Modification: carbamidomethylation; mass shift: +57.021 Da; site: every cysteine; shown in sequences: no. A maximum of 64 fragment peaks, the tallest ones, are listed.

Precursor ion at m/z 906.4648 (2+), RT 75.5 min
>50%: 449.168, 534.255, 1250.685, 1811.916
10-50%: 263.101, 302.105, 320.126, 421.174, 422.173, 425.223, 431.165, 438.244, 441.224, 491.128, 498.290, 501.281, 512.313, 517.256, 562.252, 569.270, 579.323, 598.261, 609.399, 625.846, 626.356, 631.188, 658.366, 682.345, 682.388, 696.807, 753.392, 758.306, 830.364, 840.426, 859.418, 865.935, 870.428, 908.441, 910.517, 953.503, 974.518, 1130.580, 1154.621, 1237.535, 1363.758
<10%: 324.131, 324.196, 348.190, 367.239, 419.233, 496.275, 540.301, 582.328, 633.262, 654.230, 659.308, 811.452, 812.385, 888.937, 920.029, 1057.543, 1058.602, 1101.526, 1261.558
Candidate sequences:
1. FDGELPSILSALEVQGH (prob. 0.99)
Elemental formula: C81H126N20O27 | Monoisotopic mass: 1810.9101 Da | Matched intensity: 57% | Specificity: one end was not made by the enzyme | Residues whose order the peaks leave open: F1-D2, S7-I8, E13-H17
Fragment ions:
569.270  y5
682.345  y6 +L
753.392  y7 +A
840.426  y8 +S
953.503  y9 +L
1250.685  y12 +PSI
625.846  y12^2
1363.758  y13 +L
682.388  y13^2
263.101  b2 +FD
320.126  b3 +G
449.168  b4 +E
562.252  b5 +L
659.308  b6 +P
859.418  b8 +SI
1130.580  b11 +LSA
324.131  y3-NH3
421.174  a4
534.255  a5
1811.916  p

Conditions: Origin (species): Chlamydomonas reinhardtii. Protein cleavage by trypsin. Acquisition instrument: Q Exactive.